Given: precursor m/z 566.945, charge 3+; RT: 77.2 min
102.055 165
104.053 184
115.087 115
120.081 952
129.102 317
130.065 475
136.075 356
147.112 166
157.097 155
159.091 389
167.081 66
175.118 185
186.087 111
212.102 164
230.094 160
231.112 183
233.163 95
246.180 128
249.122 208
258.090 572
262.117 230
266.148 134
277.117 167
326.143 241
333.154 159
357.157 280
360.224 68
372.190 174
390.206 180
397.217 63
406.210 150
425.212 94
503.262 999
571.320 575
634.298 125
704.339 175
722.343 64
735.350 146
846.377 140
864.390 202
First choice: EFLFNAIETMPC(+57.02)VK
Reliability: 0.99
Could also be: none
Modifications: carbamidomethylation on C12
Theoretical neutral mass: 1697.8157 Da
Share of listed intensity explained: 63%
Bond coverage: 9 of 13
Observed mass: 1697.813 Da
Order taken from the database: E1-F2, L3-A6
Annotation:
mz,ion
102.06,a1
104.05,immonium M
120.08,immonium F
129.10,y1-H2O
147.11,y1
186.09,internal-NA
230.09,internal-PC(+57.02)-CO
246.18,y2
249.12,a2
258.09,internal-PC(+57.02)
262.12,internal-FN
277.12,b2
333.15,internal-FNA
357.16,internal-PC(+57.02)V
372.19,b3-H2O
406.21,y3
503.26,y4
634.30,y5
704.34,b6-H2O
722.34,b6
735.35,y6
846.38,y7-H2O
864.39,y7

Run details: The sample derives from Homo sapiens. Conditions of this sample: strain: SW480; material: colon carcinoma cells; treatment: KP1537; extract: cytoplasmic fraction; method: shotgun LC-MS/MS, Q Exactive. Digested with trypsin. Fragmentation type: HCD.